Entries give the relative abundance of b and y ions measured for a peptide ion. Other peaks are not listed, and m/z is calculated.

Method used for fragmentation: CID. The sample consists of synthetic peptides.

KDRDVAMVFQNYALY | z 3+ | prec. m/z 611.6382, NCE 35
> 182.081/5 y1
> 295.165/8 y2
> 458.239/3 b8++
> 595.803/2 b10++
> 685.363/3 b6
> 734.356/8 b12++
> 769.875/78 b13++
> 771.367/18 y6
> 826.417/100 b14++

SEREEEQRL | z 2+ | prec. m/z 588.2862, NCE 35
> 217.082/3 b2
> 251.616/2 b4++
> 288.203/3 y2
> 373.183/8 b3
> 416.262/94 y3
> 480.249/74 y7++
> 502.226/9 b4
> 522.739/41 b8++
> 545.304/22 y4
> 631.268/32 b5
> 674.347/14 y5
> 760.311/100 b6
> 803.389/18 y6
> 888.369/13 b7

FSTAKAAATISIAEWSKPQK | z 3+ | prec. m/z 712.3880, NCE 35
> 336.155/2 b3
> 372.224/6 y3
> 374.703/1 b8++
> 407.193/1 b4
> 425.227/1 b9++
> 451.740/1 y7++
> 481.769/1 b10++
> 487.259/3 y8++
> 500.319/4 y4
> 525.285/2 b11++
> 535.287/3 b5
> 543.801/2 y9++
> 587.351/8 y5
> 606.325/5 b6
> 617.346/8 b13++
> 643.859/4 y11++
> 677.362/7 b7
> 681.867/17 b14++
> 694.383/100 y12++
> 729.901/2 y13++
> 748.399/3 b8
> 765.420/5 y14++
> 773.430/7 y6
> 774.906/3 b15++
> 800.938/14 y15++
> 818.422/9 b16++
> 849.446/4 b9
> 864.986/11 y16++
> 882.470/2 b17++
> 900.504/5 y17++
> 902.473/7 y7
> 930.996/8 b18++
> 951.028/4 y18++
> 962.531/6 b10
> 973.510/6 y8
> 994.544/3 y19++
> 1049.563/2 b11
> 1162.647/2 b12
> 1173.626/1 y10

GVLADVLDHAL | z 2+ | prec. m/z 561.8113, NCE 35
> 203.139/9 y2
> 270.181/17 b3
> 340.198/11 y3
> 341.218/20 b4
> 427.224/6 y8++
> 455.225/40 y4
> 456.245/17 b5
> 460.745/37 b9++
> 483.766/100 y9++
> 496.264/57 b10++
> 533.301/20 y10++
> 555.314/17 b6
> 568.309/20 y5
> 667.377/17 y6
> 668.398/34 b7
> 782.404/60 y7
> 783.425/26 b8
> 853.441/40 y8
> 920.484/37 b9
> 966.525/29 y9
> 991.521/43 b10

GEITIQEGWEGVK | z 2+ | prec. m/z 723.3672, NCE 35
> 300.155/7 b3
> 303.203/9 y3
> 401.203/12 b4
> 402.698/1 y7++
> 432.245/11 y4
> 466.727/2 y8++
> 514.287/19 b5
> 523.269/4 y9++
> 573.793/5 y10++
> 618.325/10 y5
> 630.335/31 y11++
> 642.346/9 b6
> 675.346/46 y6
> 694.856/11 y12++
> 771.388/17 b7
> 804.389/42 y7
> 828.410/5 b8
> 932.447/100 y8
> 1014.489/8 b9
> 1045.531/26 y9
> 1143.532/10 b10
> 1146.579/35 y10
> 1200.553/2 b11
> 1259.663/2 y11
> 1299.622/34 b12

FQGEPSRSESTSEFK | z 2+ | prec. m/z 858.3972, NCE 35
> 276.134/17 b2
> 294.181/36 y2
> 333.156/7 b3
> 423.224/5 y3
> 445.212/5 b8++
> 457.709/1 y8++
> 462.198/10 b4
> 509.733/1 b9++
> 510.256/12 y4
> 535.759/1 y9++
> 559.251/1 b5
> 603.773/1 b11++
> 611.304/9 y5
> 627.802/40 y11++
> 646.283/1 b6
> 647.289/5 b12++
> 692.323/5 y12++
> 698.336/31 y6
> 711.810/6 b13++
> 720.834/33 y13++
> 784.863/8 y14++
> 785.344/17 b14++
> 802.384/11 b7
> 827.378/15 y7
> 889.416/3 b8
> 914.410/10 y8
> 1018.459/36 b9
> 1070.511/3 y9
> 1105.491/10 b10
> 1157.543/1 y10
> 1206.539/17 b11
> 1254.596/57 y11
> 1293.571/12 b12
> 1383.639/2 y12
> 1422.613/100 b13
> 1440.660/17 y13
> 1569.682/25 b14

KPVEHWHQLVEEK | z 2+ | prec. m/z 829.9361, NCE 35
> 276.155/6 y2
> 325.223/4 b3
> 389.206/1 b6++
> 405.198/8 y3
> 441.738/2 y7++
> 454.266/5 b4
> 457.735/2 b7++
> 504.266/14 y4
> 521.765/3 b8++
> 534.777/1 y8++
> 578.307/15 b9++
> 591.325/10 b5
> 603.307/5 y9++
> 617.350/14 y5
> 627.841/24 b10++
> 667.828/8 y10++
> 692.362/38 b11++
> 717.362/13 y11++
> 745.409/13 y6
> 756.883/78 b12++
> 765.889/100 y12++
> 777.404/18 b6
> 882.468/25 y7
> 914.463/22 b7
> 1042.522/15 b8
> 1068.547/24 y8
> 1155.606/19 b9
> 1205.606/28 y9
> 1254.674/38 b10
> 1334.649/26 y10
> 1383.717/21 b11
> 1433.717/7 y11
> 1512.759/2 b12
> 1530.770/4 y12

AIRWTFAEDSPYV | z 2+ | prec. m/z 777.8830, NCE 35
> 281.150/4 y2
> 341.230/7 b3
> 378.202/50 y3
> 465.234/13 y4
> 527.309/5 b4
> 545.769/2 b9++
> 580.261/10 y5
> 589.285/5 b10++
> 628.357/24 b5
> 637.812/15 b11++
> 685.822/4 y11++
> 709.304/12 y6
> 719.344/72 b12++
> 742.364/1 y12++
> 846.462/30 b7
> 927.409/12 y8
> 975.505/34 b8
> 1028.457/5 y9
> 1090.532/29 b9
> 1177.564/100 b10
> 1214.536/9 y10
> 1370.638/1 y11
> 1437.680/1 b12